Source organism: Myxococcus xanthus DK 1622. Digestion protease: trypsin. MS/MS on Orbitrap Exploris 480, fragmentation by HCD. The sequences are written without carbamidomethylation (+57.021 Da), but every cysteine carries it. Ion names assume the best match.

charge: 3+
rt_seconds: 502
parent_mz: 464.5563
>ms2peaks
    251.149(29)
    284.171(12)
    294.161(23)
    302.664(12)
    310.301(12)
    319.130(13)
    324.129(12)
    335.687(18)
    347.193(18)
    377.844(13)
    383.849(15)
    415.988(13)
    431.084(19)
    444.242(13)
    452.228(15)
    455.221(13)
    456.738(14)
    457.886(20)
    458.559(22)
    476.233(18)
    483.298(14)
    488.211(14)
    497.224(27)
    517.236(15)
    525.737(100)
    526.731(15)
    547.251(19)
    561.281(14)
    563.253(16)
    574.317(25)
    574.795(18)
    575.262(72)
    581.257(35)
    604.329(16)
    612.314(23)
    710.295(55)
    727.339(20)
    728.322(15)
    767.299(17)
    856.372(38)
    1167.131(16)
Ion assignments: y2 (284.171); int. GHE (324.129); y11(3+) (383.849); parent-H2O(3+) (458.559); y9-H2O(2+) (488.211); y9(2+) (497.224); y10(2+) (525.737); y11(2+) (575.262); y6 (612.314); y7 (727.339); y8 (856.372)
Best candidate: EIVGHEN(+0.98)GGDVHK
Reliability: 99%
Precursor mass error: -0.5 ppm | Intensity explained: 39% | Cleavages seen: 7 of 12 | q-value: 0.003 | Neutral mass: 1390.647 Da